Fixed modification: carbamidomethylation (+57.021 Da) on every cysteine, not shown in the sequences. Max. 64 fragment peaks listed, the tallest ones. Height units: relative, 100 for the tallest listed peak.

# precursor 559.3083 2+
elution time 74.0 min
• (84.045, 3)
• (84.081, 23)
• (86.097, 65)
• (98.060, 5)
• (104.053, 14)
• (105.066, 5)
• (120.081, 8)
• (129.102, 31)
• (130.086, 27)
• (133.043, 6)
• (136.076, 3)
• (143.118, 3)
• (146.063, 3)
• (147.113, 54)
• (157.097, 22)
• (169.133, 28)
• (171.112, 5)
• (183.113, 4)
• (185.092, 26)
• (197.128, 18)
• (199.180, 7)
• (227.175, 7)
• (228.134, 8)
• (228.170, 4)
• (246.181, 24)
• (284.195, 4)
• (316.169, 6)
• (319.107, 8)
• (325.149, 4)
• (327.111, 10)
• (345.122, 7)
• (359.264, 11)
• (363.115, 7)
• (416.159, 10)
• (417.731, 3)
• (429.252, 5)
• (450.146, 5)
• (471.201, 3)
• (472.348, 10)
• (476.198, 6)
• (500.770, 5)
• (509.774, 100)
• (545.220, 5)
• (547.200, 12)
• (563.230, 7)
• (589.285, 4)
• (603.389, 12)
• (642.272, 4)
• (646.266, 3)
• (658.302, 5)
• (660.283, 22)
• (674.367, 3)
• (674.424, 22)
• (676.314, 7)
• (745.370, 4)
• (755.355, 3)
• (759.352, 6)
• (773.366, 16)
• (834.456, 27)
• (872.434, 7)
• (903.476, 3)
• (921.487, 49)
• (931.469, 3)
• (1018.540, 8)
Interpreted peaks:
147.113  y1 +K
246.181  y2 +V
359.264  y3 +L
472.348  y4 +L
603.389  y5 +M
674.424  y6 +A
834.456  y7 +C
417.731  y7^2
921.487  y8 +S
1018.540  y9 +P
509.774  y9^2
197.128  b2 +VP
646.266  b6
759.352  b7 +L
872.434  b8 +L
129.102  y1-H2O
130.086  y1-NH3
228.170  y2-H2O
903.476  y8-H2O
500.770  y9-H2O^2
169.133  a2
157.097  internal-PS-CO
185.092  internal-PS
199.180  internal-LL-CO
227.175  internal-LL
316.169  internal-AML
319.107  internal-SCA
327.111  internal-PSC-H2O
345.122  internal-PSC
363.115  internal-CAM
416.159  internal-PSCA
429.252  internal-AMLL
450.146  internal-SCAM
476.198  internal-CAML
547.200  internal-PSCAM
660.283  internal-PSCAML
84.081  imm. K-NH3
86.097  imm. L/I
104.053  imm. M
133.043  imm. C(cam)
ID: VPSCAMLLVK (firm, 99%)
Mods: only the fixed ones
Elemental formula: C49H88N12O13S2
Theoretical neutral mass: 1116.6035 Da
Error: -1.3 ppm
Neutral mass: 1116.602 Da
Order not shown by the fragments: none

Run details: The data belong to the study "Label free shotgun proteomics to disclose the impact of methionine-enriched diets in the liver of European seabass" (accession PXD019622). Organism(s): Dicentrarchus labrax. Recorded for this sample: material: liver; time: 85 days of feeding. Cleaved with trypsin. Measurements were performed with Q Exactive as the instrument.